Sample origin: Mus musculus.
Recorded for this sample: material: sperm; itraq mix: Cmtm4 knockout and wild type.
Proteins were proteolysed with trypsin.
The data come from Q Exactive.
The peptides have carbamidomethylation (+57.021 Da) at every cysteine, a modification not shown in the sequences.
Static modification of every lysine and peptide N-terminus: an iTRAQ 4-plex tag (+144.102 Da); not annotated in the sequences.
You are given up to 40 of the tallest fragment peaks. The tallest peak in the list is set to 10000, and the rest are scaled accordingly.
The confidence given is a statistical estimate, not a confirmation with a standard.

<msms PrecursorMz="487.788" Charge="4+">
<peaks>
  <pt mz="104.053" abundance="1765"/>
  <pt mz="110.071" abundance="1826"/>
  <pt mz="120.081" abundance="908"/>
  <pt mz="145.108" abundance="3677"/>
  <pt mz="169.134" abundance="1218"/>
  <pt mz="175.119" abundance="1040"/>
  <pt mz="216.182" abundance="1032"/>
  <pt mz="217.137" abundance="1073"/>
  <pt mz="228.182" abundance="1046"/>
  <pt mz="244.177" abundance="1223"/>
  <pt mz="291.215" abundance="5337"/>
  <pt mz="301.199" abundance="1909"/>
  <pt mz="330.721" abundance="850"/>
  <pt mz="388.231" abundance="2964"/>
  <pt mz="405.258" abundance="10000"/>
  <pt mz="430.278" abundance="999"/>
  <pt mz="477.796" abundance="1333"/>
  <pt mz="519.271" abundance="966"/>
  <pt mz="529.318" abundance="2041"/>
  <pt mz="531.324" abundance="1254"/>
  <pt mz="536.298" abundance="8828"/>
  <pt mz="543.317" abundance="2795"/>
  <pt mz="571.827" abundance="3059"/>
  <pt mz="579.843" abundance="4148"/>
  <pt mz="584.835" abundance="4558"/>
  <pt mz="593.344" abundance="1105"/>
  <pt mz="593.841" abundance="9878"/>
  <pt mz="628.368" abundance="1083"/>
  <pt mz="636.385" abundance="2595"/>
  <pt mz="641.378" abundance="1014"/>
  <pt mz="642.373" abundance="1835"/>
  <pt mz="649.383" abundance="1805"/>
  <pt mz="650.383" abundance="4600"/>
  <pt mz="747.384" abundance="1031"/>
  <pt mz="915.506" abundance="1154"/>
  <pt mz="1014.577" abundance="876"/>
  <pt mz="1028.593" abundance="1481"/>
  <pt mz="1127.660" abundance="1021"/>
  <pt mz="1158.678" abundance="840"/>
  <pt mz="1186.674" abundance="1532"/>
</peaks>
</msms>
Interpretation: VSVTIRPGMTLLMNK
Reliability: very strong
Bonds covered: 10 of 14
Precursor neutral mass: 1947.123 Da
Identified fragments:
mz,ion
405.26,y(2)
593.84,b(10)++
536.30,y(3)
291.22,y(1)
650.38,b(11)++
584.84,b(10)-H2O++
145.11,tag ion
388.23,y(2)-NH3
543.32,b(9)++
649.38,y(4)
104.05,immonium M
1186.67,b(10)
477.80,b(8)++
531.32,b(4)
244.18,b(1)
216.18,a(1)
641.38,b(11)-H2O++
430.28,b(3)
519.27,y(3)-NH3
1158.68,a(10)